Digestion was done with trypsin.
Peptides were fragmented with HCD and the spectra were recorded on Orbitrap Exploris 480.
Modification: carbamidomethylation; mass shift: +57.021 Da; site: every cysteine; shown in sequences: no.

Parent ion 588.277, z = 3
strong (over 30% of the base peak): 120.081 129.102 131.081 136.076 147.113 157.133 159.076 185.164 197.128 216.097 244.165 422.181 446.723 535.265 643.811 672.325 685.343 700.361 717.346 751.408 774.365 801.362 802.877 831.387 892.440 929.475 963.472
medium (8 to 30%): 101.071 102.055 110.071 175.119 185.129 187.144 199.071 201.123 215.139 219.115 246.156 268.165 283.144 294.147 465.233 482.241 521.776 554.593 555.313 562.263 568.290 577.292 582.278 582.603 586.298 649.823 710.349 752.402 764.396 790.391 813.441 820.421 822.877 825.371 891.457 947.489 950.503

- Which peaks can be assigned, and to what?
  102.06 (imm(E)); 110.07 (imm(H)); 120.08 (imm(F)); 131.08 (a2); 159.08 (b2); 175.12 (y1); 216.10 (b3); 422.18 (y3); 465.23 (y7^2+); 521.78 (y8^2+); 535.27 (y4); 554.59 (y14^3+); 577.29 (y9-H2O^2+); 582.28 (precursor-H2O^3+); 582.60 (precursor-NH3^3+); 586.30 (y9^2+); 643.81 (y10^2+); 672.33 (y5); 717.35 (y11^2+); 774.37 (y12^2+); 801.36 (y6); 802.88 (y13^2+); 822.88 (y14-NH3^2+); 831.39 (y14^2+)

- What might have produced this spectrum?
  {"TGGNFDELKEHICSR": "very strong, 99%"}